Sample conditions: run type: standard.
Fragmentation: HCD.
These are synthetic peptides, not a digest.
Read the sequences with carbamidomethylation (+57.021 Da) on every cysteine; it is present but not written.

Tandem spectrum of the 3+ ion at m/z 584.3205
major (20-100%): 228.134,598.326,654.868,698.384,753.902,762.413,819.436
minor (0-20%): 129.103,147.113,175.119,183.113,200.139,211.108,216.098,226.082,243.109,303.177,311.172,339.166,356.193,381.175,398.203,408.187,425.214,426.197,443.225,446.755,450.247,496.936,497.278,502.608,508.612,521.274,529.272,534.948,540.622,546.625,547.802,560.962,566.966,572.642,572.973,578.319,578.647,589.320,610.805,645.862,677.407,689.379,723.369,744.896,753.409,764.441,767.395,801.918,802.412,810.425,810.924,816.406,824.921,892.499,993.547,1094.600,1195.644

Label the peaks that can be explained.
- 175.119: y1
- 200.139: a2
- 211.108: b2-NH3
- 216.098: int(QS)
- 228.134: b2
- 243.109: int(NQ)
- 303.177: y2
- 339.166: b3-NH3
- 356.193: b3
- 425.214: b4-H2O
- 426.197: b4-NH3
- 443.225: b4
- 446.755: y7++
- 450.247: y3
- 497.278: y8++
- 508.612: y13+++
- 546.625: y14+++
- 547.802: y9++
- 578.319: prec-H2O+++
- 578.647: prec-NH3+++
- 589.320: y10-H2O++
- 598.326: y10++
- 645.862: y11-H2O++
- 654.868: y11++
- 677.407: y5
- 689.379: y12-H2O++
- 698.384: y12++
- 753.409: y13-H2O++
- 753.902: y13-NH3++
- 762.413: y13++
- 764.441: y6
- 810.425: y14-H2O++
- 810.924: y14-NH3++
- 819.436: y14++
- 892.499: y7
- 993.547: y8
- 1094.600: y9
- 1195.644: y10

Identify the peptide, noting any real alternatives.
1. LNQSLTTTQSKVFQR [almost certain, 99%]